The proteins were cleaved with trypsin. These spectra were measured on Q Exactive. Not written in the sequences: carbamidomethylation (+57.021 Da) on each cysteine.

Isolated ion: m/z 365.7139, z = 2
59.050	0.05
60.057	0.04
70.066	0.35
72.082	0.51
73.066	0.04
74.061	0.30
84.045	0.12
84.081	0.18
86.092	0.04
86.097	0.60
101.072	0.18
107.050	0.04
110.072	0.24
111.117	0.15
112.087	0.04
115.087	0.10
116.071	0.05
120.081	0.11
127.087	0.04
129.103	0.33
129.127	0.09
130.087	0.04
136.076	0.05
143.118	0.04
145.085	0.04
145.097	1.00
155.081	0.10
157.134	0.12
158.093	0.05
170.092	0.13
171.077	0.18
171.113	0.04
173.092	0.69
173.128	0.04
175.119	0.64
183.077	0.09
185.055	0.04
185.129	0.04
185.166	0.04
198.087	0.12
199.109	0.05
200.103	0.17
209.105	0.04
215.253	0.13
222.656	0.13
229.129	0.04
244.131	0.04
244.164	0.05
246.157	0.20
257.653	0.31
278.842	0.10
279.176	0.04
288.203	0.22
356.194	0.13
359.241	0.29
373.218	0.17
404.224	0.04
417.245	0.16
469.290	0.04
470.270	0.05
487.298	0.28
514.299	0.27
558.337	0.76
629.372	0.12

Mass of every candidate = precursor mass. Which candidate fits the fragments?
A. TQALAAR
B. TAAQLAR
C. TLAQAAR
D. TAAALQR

B.

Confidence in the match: near certain
Peaks accounted for: a1 = 74.061; imm. Q-17 = 84.045; imm. L/I = 86.097; imm. Q = 101.072; imm. R-17 = 112.087; a2 = 145.097; b2-18 = 155.081; internal LA-28 = 157.134; y1-17 = 158.093; b2 = 173.092; y1 = 175.119; internal LA = 185.129; internal AQ = 200.103; y2-17 = 229.129; b3 = 244.131; y2 = 246.157; y3 = 359.241; y4-18 = 469.290; y4-17 = 470.270; y4 = 487.298; y5 = 558.337; y6 = 629.372